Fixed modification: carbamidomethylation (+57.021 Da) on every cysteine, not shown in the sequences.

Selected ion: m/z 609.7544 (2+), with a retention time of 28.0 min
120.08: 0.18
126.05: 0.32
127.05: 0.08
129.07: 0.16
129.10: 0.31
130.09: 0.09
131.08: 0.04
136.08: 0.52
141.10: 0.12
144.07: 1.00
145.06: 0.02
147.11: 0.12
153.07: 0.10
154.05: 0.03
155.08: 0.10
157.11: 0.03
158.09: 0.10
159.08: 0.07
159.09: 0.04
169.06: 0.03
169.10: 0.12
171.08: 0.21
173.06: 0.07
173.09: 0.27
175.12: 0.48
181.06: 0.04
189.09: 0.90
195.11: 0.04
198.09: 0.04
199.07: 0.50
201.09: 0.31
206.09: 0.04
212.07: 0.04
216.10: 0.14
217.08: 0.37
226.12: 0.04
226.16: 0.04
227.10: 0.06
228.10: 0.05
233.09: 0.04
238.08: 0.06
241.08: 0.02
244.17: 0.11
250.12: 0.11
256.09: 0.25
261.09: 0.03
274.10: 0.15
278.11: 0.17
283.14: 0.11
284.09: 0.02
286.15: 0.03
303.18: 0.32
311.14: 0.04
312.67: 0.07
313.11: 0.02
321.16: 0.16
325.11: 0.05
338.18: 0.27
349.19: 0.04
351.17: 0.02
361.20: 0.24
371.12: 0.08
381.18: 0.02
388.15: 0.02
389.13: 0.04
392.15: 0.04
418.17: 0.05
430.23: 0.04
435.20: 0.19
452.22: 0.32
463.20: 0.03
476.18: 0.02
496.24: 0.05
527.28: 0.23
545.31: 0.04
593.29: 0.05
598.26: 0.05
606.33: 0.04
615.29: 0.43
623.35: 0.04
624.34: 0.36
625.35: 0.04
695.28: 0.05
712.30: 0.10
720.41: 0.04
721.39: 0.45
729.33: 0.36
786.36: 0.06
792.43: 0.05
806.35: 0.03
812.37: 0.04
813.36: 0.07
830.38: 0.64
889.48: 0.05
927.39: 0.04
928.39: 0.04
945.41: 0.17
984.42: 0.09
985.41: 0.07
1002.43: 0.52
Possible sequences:
1) DTGDTNYNYR | very high, 99%
Mass error: -0.5 ppm
Share of listed intensity explained: 52%
Bonds covered: 8 of 9
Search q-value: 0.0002
Protein's organism: Treponema denticola
Neutral mass: 1217.494 Da
Order not fixed by the main ion series: D1-T2
Annotation:
* 175.12 = y1
* 338.18 = y2
* 452.22 = y3
* 615.29 = y4
* 729.33 = y5
* 830.38 = y6
* 945.41 = y7
* 1002.43 = y8
* 217.08 = b2
* 274.10 = b3
* 389.13 = b4
* 157.11 = y1-H2O
* 158.09 = y1-NH3
* 321.16 = y2-NH3
* 435.20 = y3-NH3
* 598.26 = y4-NH3
* 712.30 = y5-NH3
* 812.37 = y6-H2O
* 813.36 = y6-NH3
* 927.39 = y7-H2O
* 984.42 = y8-H2O
* 985.41 = y8-NH3
* 199.07 = b2-H2O
* 256.09 = b3-H2O
* 371.12 = b4-H2O
* 189.09 = a2
* 131.08 = int TG-CO
* 145.06 = int GD-CO
* 159.08 = int TG
* 173.06 = int GD
* 198.09 = int TN-H2O
* 216.10 = int TN
* 250.12 = int NY-CO
* 278.11 = int NY
* 388.15 = int GDTN
* 136.08 = immonium Y
* 928.39 = y7-H2O iso1

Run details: Biological source: Treponema denticola ATCC 35405. Sample details: strain: ATCC 35405. Cleaved with trypsin. The spectra were recorded on Q Exactive.